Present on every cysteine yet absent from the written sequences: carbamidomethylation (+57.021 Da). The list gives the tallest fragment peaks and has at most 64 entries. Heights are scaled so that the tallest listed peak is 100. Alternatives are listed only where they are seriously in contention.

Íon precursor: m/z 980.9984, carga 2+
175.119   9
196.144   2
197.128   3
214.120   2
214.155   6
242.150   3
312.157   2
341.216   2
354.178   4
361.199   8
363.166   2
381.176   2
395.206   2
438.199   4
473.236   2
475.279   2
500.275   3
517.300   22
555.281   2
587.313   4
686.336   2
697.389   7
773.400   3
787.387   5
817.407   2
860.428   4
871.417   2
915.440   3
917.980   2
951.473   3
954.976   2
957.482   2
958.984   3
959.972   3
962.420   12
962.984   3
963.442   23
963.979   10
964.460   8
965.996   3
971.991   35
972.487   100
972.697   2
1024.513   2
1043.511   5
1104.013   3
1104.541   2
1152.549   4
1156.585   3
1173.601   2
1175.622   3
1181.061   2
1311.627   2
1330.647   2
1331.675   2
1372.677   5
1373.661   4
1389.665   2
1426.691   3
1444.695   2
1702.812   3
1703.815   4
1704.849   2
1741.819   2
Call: QLSSGVSEIQQTADRWR, probability 0.99
PTMs: none
Chemical formula: C82H133N27O29
Matched intensity: 62%
Bond coverage: 7 of 16
Assigned peaks:
175.119,y1
214.155,a2
242.150,b2
312.157,b3-NH3
361.199,y2
473.236,b5
500.275,y3-NH3
517.300,y3
555.281,b6-NH3
587.313,y9++
686.336,y5-NH3
773.400,y13++
787.387,y6-NH3
860.428,y15++
915.440,y7-NH3
971.991,precursor-H2O++
972.487,precursor-NH3++
1043.511,y8-NH3
1156.585,y9-NH3
1372.677,y11-NH3
1426.691,b14-H2O
1444.695,b14
1702.812,y15-NH3
1703.815,y15-NH3 isotope

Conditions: The sample derives from Sus scrofa domesticus. Decellularized porcine heart extracellular matrix (HEM) hydrogel, used as a scaffold for engineered human cardiac tissues, was profiled by bottom-up proteomics. The design tests reproducibility across production batches from one donor (A#1–A#3) and across different donor hearts (A, B, C). The sample: material: decellularized heart extracellular matrix hydrogel. Protein cleavage by trypsin. The measurements used Q Exactive HF as the mass spectrometer and HCD for fragmentation.